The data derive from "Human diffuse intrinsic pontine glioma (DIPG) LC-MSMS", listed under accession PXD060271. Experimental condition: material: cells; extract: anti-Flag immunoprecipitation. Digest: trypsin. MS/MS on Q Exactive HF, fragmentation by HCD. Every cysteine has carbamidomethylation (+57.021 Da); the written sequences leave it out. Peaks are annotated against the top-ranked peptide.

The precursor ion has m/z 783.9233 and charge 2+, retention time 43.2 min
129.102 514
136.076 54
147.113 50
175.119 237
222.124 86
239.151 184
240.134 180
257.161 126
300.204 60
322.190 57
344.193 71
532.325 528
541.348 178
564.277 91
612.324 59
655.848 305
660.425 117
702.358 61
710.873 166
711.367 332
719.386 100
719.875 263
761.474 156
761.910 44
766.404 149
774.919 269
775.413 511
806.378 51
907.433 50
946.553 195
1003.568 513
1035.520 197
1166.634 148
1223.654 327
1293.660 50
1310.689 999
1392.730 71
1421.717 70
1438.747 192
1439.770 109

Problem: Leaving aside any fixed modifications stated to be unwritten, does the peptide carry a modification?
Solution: Negative.

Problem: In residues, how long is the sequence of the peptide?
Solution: 14 residues.

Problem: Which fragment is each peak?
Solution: 136.076: imm Y, 175.119: y1, 239.151: b2-H2O, 240.134: b2-NH3, 257.161: b2, 322.190: y2, 344.193: b3, 532.325: y4, 564.277: b5, 612.324: y11^2+, 655.848: y12^2+, 660.425: y5, 710.873: y13-H2O^2+, 711.367: y13-NH3^2+, 719.875: y13^2+, 761.474: y6, 774.919: prec-H2O^2+, 775.413: prec-NH3^2+, 806.378: b8, 907.433: b9, 946.553: y8, 1003.568: y9, 1035.520: b10, 1166.634: y10, 1223.654: y11, 1293.660: y12-NH3, 1310.689: y12, 1392.730: b13, 1421.717: y13-NH3, 1438.747: y13

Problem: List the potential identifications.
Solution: KQSGYGGQTKPIFR - 99%